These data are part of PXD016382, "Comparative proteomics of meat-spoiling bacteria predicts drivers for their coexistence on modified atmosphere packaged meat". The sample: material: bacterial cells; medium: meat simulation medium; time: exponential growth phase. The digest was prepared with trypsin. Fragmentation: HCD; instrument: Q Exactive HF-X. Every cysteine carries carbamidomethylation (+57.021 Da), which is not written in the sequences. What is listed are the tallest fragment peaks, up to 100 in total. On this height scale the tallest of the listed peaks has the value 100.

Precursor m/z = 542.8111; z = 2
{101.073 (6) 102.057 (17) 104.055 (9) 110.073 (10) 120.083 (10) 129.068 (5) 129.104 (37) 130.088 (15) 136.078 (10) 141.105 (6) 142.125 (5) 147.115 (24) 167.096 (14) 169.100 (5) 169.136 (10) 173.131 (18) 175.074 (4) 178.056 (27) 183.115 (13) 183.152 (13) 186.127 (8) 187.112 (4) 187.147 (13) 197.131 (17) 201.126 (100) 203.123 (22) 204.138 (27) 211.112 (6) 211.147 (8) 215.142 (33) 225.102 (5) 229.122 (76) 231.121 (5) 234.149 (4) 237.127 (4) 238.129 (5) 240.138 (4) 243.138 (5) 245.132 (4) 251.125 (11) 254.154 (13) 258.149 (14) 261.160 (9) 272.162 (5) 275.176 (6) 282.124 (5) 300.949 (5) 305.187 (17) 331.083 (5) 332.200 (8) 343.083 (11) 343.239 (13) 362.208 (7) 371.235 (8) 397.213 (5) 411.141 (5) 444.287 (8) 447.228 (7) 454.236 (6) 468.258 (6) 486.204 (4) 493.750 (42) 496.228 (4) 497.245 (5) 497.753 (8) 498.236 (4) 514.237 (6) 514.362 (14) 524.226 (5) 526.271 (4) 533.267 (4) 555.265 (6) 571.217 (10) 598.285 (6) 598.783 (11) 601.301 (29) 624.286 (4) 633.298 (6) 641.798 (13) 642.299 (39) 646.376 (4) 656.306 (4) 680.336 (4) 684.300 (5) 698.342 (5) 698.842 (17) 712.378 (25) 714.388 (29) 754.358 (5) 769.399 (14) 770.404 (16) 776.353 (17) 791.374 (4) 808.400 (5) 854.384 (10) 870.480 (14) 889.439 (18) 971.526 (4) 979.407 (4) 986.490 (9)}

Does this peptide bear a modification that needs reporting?
Yes, record deamidation on N8.

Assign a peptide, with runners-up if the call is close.
LTGVLGPN[+0.9840]GAGK (98%)

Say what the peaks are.
y1-H2O	129.10
y1-NH3	130.09
y1	147.12
y2-H2O	186.13
y2-NH3	187.11
a2	187.15
b2-H2O	197.13
y2	204.14
b2	215.14
b3-H2O	254.15
y3-NH3	258.15
b3	272.16
y3	275.18
y4	332.20
a4	343.24
b4	371.24
y5	447.23
y7	601.30
y8	714.39
y10	870.48
y11	971.53

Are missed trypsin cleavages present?
No missed cleavages.

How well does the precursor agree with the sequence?
The calculated m/z is 542.8035, so the error is +14.0 ppm.

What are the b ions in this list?
b2, b3 and b4.